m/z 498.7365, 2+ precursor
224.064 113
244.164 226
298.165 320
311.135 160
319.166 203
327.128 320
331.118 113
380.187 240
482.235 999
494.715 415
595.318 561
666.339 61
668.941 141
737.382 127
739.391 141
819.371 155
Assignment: DGSAAIYGSR 90%
Modifications: none
Elemental formula: C41H65N13O16
Calculated monoisotopic mass: 995.4672 Da
Error: -8.8 ppm
Matched intensity: 55%
Protein: SusC/RagA family TonB-linked outer membrane protein (BKM63_19805, A0A1J7CKN1)
Position in protein: 224-233
Organism: Flavobacterium johnsoniae
Residues whose order the peaks leave open: D1-S3, G8-R10
Identified fragments: 319.166: y3; 482.235: y4; 595.318: y5; 298.165: y5(2+); 666.339: y6; 737.382: y7; 331.118: b4

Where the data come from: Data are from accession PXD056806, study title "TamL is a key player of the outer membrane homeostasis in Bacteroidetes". Material from Flavobacterium johnsoniae was analysed. Sample conditions: medium: CYE medium. Peptides were generated by digestion with trypsin. Instrument: timsTOF Pro.